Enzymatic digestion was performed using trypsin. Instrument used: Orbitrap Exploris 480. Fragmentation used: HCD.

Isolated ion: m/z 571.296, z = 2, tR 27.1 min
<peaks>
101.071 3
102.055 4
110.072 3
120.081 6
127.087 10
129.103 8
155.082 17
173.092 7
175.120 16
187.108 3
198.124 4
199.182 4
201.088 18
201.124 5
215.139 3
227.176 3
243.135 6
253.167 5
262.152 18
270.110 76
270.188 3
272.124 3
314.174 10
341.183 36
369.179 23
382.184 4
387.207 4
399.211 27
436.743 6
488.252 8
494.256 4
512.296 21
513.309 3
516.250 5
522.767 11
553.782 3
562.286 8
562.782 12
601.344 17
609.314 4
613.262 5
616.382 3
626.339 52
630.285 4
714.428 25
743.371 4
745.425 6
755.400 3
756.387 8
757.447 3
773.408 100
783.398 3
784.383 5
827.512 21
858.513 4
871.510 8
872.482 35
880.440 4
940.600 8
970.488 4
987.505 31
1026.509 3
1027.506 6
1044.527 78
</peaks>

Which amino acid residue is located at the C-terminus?
R (arginine).

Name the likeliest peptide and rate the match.
PGDVFNLHSR
How sure: secure, 99%
Other contenders: none close

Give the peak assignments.
- y6, 773.41
- y9, 1044.53
- b3, 270.11
- y5, 626.34
- a4, 341.18
- y7, 872.48
- y8, 987.51
- y3, 399.21
- b4, 369.18
- y4, 512.30
- y2, 262.15
- b2, 155.08
- y1, 175.12
- precursor-NH3 2+, 562.78
- y9 2+, 522.77
- a2, 127.09
- precursor-H2O 2+, 562.29
- a5, 488.25
- y6-NH3, 756.39
- y9-NH3, 1027.51
- imm(F), 120.08
- y7 2+, 436.74
- b5, 516.25
- b6-NH3, 613.26
- y6 2+, 387.21
- b7, 743.37
- y5-NH3, 609.31
- y8-NH3, 970.49
- y8 2+, 494.26
- b8, 880.44
- y3-NH3, 382.18
- b6, 630.29
- imm(H), 110.07
- internal-GDV, 272.12
- y6-H2O, 755.40
- y9-H2O, 1026.51

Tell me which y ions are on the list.
y1, y2, y3, y4, y5, y6, y7, y8 and y9.

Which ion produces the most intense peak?
The ion at m/z 773.408 is y6, corresponding to the last 6 residues (FNLHSR), charge 1+.

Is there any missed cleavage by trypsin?
No.